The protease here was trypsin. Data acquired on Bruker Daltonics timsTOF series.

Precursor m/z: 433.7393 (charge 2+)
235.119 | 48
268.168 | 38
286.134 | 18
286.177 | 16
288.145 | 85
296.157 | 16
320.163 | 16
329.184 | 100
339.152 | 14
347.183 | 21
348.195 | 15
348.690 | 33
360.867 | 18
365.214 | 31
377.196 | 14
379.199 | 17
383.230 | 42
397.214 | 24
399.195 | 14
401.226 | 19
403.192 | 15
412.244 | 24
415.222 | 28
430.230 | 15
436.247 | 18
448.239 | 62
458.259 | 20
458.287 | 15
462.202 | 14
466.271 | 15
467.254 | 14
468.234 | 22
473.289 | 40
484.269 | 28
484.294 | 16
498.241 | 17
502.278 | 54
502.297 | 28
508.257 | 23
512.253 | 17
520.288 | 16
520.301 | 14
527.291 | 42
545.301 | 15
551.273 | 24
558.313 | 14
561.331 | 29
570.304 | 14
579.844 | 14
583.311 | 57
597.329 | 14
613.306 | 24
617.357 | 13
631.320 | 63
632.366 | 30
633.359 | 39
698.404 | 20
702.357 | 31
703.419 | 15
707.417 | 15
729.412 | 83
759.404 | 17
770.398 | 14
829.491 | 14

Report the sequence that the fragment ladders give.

A neutral mass of 865.464 Da follows from the precursor at m/z 433.7393 with charge 2+.

From the C-terminus, the y series, with water plus one proton (19.018) as its origin:
y? 448.239: +429.221 = unidentified residues
y? 561.331: +113.092 = L/I
y? 632.366: +71.035 = A
y? 729.412: +97.046 = P
Spacing between the final y ion and MH+: 137.06 = H

The b ladder begins at 1.007 (a proton) and is read from the N-terminus:
b2 235.119: +234.112 = a gap that fits A + Y, or F + S, or H + P (order open)
b? 520.288: +285.169 = unidentified residues
Remaining mass between the last b ion and MH+ - H2O: 328.17 = unidentified residues

From b 520.288, y 448.239 and the neutral mass: 101.05 = T

Putting the steps together: HPALT[gap 328.17]. This is not a full sequence. L = Leu or Ile.

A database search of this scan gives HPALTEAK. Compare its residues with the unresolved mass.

EAK accounts for the 328.17 gap (calc. 328.175).
Calculated mass 865.466 Da; observed 865.464 Da.

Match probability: 0.98
Ion assignments:
| m/z | ion |
|---|---|
| 235.12 | b2 |
| 268.17 | int ALT-H2O |
| 286.18 | int ALT |
| 288.15 | b3-H2O |
| 329.18 | y3-H2O |
| 365.21 | y7^2+ |
| 383.23 | int PALT |
| 401.23 | b4-H2O |
| 415.22 | int ALTE |
| 430.23 | y4-H2O |
| 448.24 | y4 |
| 502.28 | b5-H2O |
| 520.29 | b5 |
| 561.33 | y5 |
| 583.31 | int PALTEA |
| 631.32 | b6-H2O |
| 632.37 | y6 |
| 702.36 | b7-H2O |
| 729.41 | y7 |